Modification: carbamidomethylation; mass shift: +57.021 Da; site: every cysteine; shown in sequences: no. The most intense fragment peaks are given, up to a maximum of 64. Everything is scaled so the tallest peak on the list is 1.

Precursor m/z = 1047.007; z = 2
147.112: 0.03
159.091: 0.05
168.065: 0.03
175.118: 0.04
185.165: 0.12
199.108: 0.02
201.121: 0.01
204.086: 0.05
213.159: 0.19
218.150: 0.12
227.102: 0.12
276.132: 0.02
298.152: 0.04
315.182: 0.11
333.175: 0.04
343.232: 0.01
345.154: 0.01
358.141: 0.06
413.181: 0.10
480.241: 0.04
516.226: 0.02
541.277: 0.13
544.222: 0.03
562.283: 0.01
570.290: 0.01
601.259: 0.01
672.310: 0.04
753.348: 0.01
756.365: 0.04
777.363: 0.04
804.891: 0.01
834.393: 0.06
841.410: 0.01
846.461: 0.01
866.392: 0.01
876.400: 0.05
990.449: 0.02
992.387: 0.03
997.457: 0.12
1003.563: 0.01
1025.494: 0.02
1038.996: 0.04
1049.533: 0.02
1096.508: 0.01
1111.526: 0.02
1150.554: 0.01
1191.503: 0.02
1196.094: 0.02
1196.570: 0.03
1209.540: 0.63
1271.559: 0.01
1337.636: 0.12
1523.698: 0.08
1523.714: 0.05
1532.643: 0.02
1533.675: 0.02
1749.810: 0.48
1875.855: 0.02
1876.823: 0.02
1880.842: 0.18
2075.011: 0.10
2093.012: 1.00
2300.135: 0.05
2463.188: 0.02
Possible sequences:
1) IVMPEWKPDYGPAEFDAK | near certain
Molecular formula: C98H141N21O28S
Monoisotopic mass: 2091.9976 Da
Share of listed intensity explained: 61%
Bonds covered: 13 of 17
Source protein: Formimidoyltransferase-cyclodeaminase (NEMVEDRAFT_v1g162049, A7RRV9)
Protein positions: 185-202
Taxon: Nematostella vectensis
Order not fixed by the main ion series: P4-E5, P8-D9, P12-E14
Matched peaks: 147.112 [y1]; 159.091 [immonium W]; 185.165 [a2]; 199.108 [int(PE-CO)]; 201.121 [y2-NH3]; 213.159 [b2]; 218.150 [y2]; 227.102 [int(PE)]; 315.182 [int(WK)]; 333.175 [y3]; 358.141 [int(MPE)]; 413.181 [int(PEW)]; 480.241 [y4]; 541.277 [int(PEWK)]; 544.222 [int(MPEW)]; 570.290 [b5]; 601.259 [int(PDYGPA)]; 753.348 [y13-H2O^2]; 756.365 [b6]; 777.363 [y7]; 834.393 [y8]; 866.392 [y15-H2O^2]; 990.449 [y17^2]; 997.457 [y9]; 1191.503 [y11-H2O]; 1209.540 [y11]; 1337.636 [y12]; 1523.714 [y13]; 1749.810 [y15]; 1875.855 [b16]; 1880.842 [y16]

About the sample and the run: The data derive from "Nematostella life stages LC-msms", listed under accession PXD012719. Biological source: Nematostella vectensis. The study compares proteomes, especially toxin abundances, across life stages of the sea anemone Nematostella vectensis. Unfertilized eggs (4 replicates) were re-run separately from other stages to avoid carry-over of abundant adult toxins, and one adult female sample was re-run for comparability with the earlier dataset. The protein sample was treated with trypsin for digestion. Analysis was carried out on Q Exactive. Note that fragments of known charge are reported as if singly charged.